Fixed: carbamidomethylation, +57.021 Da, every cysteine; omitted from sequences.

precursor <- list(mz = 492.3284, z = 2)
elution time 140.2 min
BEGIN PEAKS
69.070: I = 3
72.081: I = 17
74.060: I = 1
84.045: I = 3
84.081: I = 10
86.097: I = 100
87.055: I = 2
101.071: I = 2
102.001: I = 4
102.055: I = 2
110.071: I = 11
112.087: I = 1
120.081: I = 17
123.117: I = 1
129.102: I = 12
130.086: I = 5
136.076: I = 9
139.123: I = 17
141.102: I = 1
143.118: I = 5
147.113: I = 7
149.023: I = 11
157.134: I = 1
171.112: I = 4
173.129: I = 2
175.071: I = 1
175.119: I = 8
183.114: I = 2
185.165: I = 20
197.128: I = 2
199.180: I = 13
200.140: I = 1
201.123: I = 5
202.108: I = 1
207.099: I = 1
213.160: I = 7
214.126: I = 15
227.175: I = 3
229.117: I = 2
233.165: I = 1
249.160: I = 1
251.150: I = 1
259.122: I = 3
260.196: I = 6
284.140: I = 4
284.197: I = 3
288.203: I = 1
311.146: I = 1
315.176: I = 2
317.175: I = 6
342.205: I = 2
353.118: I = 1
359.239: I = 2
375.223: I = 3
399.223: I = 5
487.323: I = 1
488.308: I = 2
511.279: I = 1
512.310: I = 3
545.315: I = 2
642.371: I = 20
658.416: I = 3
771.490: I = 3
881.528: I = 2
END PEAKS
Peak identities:
y1+ 147.113
y2+ 260.196
y3+ 375.223
y4+ 488.308
y6+ 658.416
y7+ 771.490
b2+ 213.160
y1-H2O+ 129.102
y1-NH3+ 130.086
a2+ 185.165
int LG-CO 143.118
int LG 171.112
int IL-CO 199.180
int LD-CO 201.123
int IL 227.175
int LD 229.117
int LGI 284.197
int ILD 342.205
int GILD 399.223
Imm-V 72.081
Imm-K-NH3 84.081
Imm-L/I 86.097
Plausible peptides:
* IVLGILDIK (prob. 99%)
Chemical formula: C47H86N10O12
Error: -0.4 ppm
Matched intensity: 58%
Bond coverage: 6 of 8
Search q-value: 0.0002
Order taken from the database: I1-V2, G4-I5

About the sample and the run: Sample from Schistosoma mansoni. Sample details: material: male head; time: adult, 45 days after mouse infection; sex: male. For digestion, trypsin was used.